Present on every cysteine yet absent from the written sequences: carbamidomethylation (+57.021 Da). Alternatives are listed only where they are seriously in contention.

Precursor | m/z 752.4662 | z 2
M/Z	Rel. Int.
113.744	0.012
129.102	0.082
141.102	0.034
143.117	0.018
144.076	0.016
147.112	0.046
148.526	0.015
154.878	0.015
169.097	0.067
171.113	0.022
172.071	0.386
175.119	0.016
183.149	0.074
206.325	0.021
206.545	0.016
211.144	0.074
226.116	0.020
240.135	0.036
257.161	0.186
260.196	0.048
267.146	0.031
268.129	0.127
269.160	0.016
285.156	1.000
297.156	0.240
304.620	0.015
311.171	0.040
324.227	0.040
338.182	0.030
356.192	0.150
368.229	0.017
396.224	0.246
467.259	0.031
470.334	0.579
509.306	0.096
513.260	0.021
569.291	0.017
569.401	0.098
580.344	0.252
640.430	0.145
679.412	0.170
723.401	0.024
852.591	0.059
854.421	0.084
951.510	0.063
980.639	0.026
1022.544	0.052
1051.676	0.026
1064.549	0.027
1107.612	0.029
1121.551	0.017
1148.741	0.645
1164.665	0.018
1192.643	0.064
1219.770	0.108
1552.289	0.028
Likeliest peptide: NGLAPAQVIAVPLIK (prob. 99%)
Modified residues: none | Observed mass: 1502.918 Da | Stretches of unproven order: N1-G2, V8-I9, P12-L13
Identified fragments:
285.16  b3
1148.74  y11
470.33  y4
172.07  b2
580.34  PAQVIA internal
396.22  PAQV internal
297.16  PAQ internal
257.16  a3
356.19  b4
640.43  y6
268.13  b3-NH3
1219.77  y12
569.40  y5
509.31  PAQVI internal
129.10  y1-H2O
211.14  PL internal
183.15  PL-CO internal
169.10  AP internal
852.59  y8
260.20  y2
147.11  y1
324.23  PLI internal
240.14  APA internal
141.10  AP-CO internal
267.15  b3-H2O
338.18  b4-H2O
1051.68  y10
980.64  y9
171.11  GL internal
143.12  GL-CO internal
144.08  a2

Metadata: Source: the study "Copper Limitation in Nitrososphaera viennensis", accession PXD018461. The sample was taken from Nitrososphaera viennensis EN76. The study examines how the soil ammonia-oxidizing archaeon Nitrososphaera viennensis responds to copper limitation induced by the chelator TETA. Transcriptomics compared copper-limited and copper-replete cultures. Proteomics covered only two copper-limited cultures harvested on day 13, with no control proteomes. Sample details: strain: EN76; material: cells; treatment: copper limitation (TETA chelator); time: 13 days; extract: TRIzol protein extract. The digesting enzyme was trypsin. Instrument | Q Exactive Plus. Charge deconvolution was applied to those fragments whose charge was readable.